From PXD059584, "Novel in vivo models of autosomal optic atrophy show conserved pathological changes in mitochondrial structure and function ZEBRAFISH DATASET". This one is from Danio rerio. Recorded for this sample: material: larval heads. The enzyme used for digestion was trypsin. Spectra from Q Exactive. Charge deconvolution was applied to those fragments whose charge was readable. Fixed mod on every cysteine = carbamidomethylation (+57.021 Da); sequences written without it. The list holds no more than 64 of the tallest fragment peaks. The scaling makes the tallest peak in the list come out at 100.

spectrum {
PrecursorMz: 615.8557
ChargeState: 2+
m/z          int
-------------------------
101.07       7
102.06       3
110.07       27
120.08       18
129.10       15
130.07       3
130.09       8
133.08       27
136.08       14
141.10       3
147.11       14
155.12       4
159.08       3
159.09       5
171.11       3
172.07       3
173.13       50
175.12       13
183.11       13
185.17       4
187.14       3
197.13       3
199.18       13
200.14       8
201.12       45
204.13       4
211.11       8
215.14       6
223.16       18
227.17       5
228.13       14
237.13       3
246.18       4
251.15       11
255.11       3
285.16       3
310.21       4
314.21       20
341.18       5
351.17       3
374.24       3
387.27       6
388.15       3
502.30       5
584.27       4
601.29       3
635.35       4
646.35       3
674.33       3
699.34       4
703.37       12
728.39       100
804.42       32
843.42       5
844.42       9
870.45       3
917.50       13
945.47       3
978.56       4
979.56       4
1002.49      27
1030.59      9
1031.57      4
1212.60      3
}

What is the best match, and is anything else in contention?
  TVLITGGNTGIGK	near certain, 99%

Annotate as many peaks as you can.
129.10 y1-H2O; 130.09 y1-NH3; 147.11 y1; 173.13 a2; 183.11 b2-H2O; 201.12 b2; 204.13 y2; 228.13 int(GIG); 314.21 b3; 374.24 y4; 646.35 y7; 703.37 y8; 804.42 y9; 917.50 y10; 1030.59 y11

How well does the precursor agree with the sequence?
The error is -0.9 ppm, given a calculated m/z of 615.8563.

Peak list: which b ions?
b2 and b3.

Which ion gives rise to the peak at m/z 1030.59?
The peak at m/z 1030.59 belongs to y11, i.e. the last 11 residues (LITGGNTGIGK), charge 1+.